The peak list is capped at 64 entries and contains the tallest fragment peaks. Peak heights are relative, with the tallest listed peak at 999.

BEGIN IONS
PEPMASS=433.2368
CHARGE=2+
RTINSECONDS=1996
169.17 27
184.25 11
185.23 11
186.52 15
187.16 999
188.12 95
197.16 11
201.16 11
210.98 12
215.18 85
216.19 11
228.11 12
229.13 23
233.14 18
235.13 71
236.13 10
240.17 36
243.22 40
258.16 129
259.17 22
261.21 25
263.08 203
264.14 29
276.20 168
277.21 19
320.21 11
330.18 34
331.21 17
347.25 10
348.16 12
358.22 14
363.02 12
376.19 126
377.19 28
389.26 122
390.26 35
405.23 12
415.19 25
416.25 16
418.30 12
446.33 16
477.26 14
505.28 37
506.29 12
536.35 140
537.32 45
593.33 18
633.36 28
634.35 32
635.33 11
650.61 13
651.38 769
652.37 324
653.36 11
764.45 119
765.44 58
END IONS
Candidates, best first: {"TIDFLEK": 0.98}
Molecular formula: C40H64N8O13 | Share of listed intensity explained: 73% | Cleavages seen: 5 of 6
Identified fragments:
  187.16 a2
  215.18 b2
  258.16 y2-H2O
  276.20 y2
  330.18 b3
  389.26 y3
  390.26 y3 isotope
  536.35 y4
  537.32 y4 isotope
  633.36 y5-H2O
  634.35 y5-NH3
  635.33 y5-NH3 isotope
  651.38 y5
  652.37 y5 isotope
  764.45 y6
  765.44 y6 isotope

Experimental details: Recorded for this sample: organism: enrichment culture (Acetobacterium wieringae and Comamonas sp.); material: cells; medium: H2/bicarbonate minimal medium; treatment: isoprene; time: 10 days. The protein sample was treated with trypsin for digestion. Note that the data were acquired on Orbitrap Fusion Lumos with HCD fragmentation. Fragments were measured at unit resolution, so match them within 0.5 m/z.